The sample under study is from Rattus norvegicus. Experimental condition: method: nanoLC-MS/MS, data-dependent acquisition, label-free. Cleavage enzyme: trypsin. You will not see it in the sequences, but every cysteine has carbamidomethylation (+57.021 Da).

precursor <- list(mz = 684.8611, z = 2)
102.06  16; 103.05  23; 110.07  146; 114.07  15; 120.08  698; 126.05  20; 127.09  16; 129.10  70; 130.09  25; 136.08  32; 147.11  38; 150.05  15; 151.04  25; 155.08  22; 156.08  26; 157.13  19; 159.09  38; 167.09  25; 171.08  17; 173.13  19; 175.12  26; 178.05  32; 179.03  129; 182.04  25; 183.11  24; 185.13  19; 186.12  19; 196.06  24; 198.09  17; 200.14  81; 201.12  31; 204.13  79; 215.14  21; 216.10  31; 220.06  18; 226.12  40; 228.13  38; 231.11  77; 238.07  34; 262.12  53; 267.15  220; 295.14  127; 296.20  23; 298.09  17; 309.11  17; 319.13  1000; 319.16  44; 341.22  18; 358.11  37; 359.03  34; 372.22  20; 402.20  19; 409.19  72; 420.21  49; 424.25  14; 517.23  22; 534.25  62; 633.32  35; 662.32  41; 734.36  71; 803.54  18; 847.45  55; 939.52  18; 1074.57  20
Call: FFNILTVNTDGK (high)
Cleavages seen: 10 of 11; Taxon: Rattus norvegicus; Order not fixed by the main ion series: none
Annotated peaks: 120.08: imm. F, 267.15: a2, 295.14: b2, 204.13: y2, 409.19: b3, 734.36: y7, 129.10: y1-H2O, 534.25: y5, 847.45: y8, 420.21: y4, 319.16: y3, 147.11: y1, 633.32: y6, 130.09: y1-NH3, 517.23: y5-NH3, 1074.57: y10, 402.20: y4-H2O, 186.12: y2-H2O, 341.22: NIL internal